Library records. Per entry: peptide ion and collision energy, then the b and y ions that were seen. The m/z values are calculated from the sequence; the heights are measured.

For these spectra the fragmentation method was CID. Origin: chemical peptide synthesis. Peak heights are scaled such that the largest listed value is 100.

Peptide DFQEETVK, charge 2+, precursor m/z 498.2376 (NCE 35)
733.373[100] y6+
605.314[67] y5+
263.103[32] b2+
367.190[27] y6++
476.271[17] y4+
391.161[11] b3+
347.229[10] y3+
440.724[8] y7++
520.204[6] b4+
246.181[4] y2+
649.246[4] b5+
849.362[4] b7+
147.113[3] y1+
750.294[3] b6+

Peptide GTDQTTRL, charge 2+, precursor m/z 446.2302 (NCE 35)
380.683[100] b7++
490.298[95] y4+
367.196[90] y6++
733.384[77] y6+
760.358[68] b7+
389.251[61] y3+
402.162[45] b4+
288.203[39] y2+
618.357[34] y5+
503.210[31] b5+
417.719[27] y7++
159.076[21] b2+
132.102[13] y1+
274.103[13] b3+
604.257[13] b6+
309.682[6] y5++

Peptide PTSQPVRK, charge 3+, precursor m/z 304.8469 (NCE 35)
408.240[100] y7++
357.716[30] y6++
499.335[29] y4+
250.171[21] y4++
199.108[13] b2+
383.714[8] b7++
414.198[8] b4+
402.282[5] y3+
286.140[4] b3+
147.113[3] y1+
314.200[2] y5++

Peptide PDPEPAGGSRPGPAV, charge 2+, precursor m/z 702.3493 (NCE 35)
596.352[100] y6+
965.516[74] y11+
483.262[33] y11++
439.182[13] b4+
797.426[10] y9+
440.250[8] y5+
1191.612[8] y13+
653.823[7] y14++
964.448[5] b10+
740.405[4] y8+
607.272[3] b6+
643.810[3] b14++
683.383[3] y7+
868.464[3] y10+
342.195[2] y7++
664.294[2] b7+
213.087[1] b2+
310.140[1] b3+
1094.559[1] y12+